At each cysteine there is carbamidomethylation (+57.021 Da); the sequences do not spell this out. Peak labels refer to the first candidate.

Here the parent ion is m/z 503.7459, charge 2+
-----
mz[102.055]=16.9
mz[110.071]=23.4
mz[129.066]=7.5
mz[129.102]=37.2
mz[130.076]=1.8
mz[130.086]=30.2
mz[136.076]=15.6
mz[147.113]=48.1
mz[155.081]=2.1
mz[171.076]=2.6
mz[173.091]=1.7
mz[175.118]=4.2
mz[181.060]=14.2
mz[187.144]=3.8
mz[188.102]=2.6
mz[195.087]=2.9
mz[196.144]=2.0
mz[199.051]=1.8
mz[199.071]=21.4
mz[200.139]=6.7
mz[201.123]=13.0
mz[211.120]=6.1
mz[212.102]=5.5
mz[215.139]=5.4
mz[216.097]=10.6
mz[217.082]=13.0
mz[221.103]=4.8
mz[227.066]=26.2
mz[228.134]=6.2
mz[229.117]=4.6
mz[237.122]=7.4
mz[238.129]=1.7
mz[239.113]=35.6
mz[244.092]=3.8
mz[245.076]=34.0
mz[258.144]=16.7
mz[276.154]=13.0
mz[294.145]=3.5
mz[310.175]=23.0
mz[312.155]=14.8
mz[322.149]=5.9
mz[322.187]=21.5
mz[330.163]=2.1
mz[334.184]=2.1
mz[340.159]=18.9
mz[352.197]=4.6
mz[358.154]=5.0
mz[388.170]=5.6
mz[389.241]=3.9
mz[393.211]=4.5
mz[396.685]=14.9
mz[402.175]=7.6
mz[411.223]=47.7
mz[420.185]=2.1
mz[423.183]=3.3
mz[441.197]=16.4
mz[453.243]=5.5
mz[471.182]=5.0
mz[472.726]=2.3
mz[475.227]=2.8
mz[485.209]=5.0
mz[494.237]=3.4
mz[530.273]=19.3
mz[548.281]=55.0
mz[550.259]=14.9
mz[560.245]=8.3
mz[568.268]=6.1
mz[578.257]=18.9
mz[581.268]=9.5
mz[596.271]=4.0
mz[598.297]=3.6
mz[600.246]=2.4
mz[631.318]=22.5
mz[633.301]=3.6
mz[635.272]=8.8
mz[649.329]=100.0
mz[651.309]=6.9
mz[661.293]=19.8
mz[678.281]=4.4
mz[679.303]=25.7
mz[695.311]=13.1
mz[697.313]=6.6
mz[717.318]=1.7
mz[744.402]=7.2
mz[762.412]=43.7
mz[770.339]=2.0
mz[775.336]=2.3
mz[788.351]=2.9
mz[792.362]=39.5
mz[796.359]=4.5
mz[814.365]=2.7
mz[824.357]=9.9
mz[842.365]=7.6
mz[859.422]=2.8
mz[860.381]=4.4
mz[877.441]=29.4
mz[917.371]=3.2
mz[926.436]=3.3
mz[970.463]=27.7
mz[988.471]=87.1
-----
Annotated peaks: y1 (147.113); y2 (310.175); y3 (411.223); y4 (548.281); y5 (649.329); y6 (762.412); y7 (877.441); b2 (245.076); b5 (596.271); b6 (697.313); b7 (860.381); y1-H2O (129.102); y1-NH3 (130.086); y3-H2O (393.211); y4-H2O (530.273); y5-H2O (631.318); y6-H2O (744.402); y7-H2O (859.422); b2-H2O (227.066); b4-H2O (441.197); b5-H2O (578.257); b6-H2O (679.303); b6-H2O++ (340.159); b7-H2O (842.365); a1 (102.055); a2 (217.082); a3 (330.163); a5 (568.268); IT-CO internal (187.144); DI-CO internal (201.123); TH-CO internal (211.120); IT internal (215.139); TH-H2O internal (221.103); DI internal (229.117); TH internal (239.113); ITH-H2O internal (334.184); ITH internal (352.197); HTY internal (402.175); ITHT internal (453.243); immonium H (110.071); immonium Y (136.076)
Candidate: EDITHTYK 99%
Chemical formula: C44H67N11O16
Theoretical neutral mass: 1005.4767 Da
Mass error: +0.5 ppm
Cleavages seen: 7 of 7
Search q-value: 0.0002
Precursor neutral mass: 1005.477 Da
Residues whose order the peaks leave open: none

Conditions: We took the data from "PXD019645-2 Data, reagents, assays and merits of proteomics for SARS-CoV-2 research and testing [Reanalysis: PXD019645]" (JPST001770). The proteins had been digested by trypsin. The instrument used was Orbitrap Fusion Lumos.